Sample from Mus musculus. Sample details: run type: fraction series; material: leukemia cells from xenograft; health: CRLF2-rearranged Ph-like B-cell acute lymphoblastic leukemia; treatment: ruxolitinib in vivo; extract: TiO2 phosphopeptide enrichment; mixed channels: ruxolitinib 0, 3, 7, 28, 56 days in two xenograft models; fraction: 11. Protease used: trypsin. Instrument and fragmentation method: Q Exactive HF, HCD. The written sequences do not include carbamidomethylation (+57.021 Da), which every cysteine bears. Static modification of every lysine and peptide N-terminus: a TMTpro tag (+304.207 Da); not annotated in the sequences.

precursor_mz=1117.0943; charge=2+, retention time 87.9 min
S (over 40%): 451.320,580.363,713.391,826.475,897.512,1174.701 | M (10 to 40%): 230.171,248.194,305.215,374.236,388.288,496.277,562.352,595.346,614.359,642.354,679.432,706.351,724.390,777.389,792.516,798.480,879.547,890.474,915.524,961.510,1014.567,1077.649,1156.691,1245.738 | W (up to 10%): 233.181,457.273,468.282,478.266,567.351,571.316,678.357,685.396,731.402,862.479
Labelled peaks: y1 451.320, y2 580.363, y3 679.432, y4 792.516, y5 879.547, y7 1077.649, y8 1174.701, y9 1245.738, y2-H2O 562.352, y8-H2O 1156.691, b5-H3PO4 706.351, b6-H3PO4 777.389, b7-H3PO4 890.474, b8-H3PO4 961.510, internal PPTSL 496.277, internal PPTSLV 595.346, tag ion 305.215
Likeliest peptide: S(+79.97)M(+15.99)GGAAIAPPTSLVEK
Reliability: 0.99
Could also be: none
Molecular formula: C82[13C]14H164N19[15N]4O32PS
Calculated monoisotopic mass: 2232.1722 Da
Matched intensity: 55%
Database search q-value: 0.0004
Species: Mus musculus
Precursor neutral mass: 2232.174 Da
Residues whose order the peaks leave open: S1-I7, P10-T11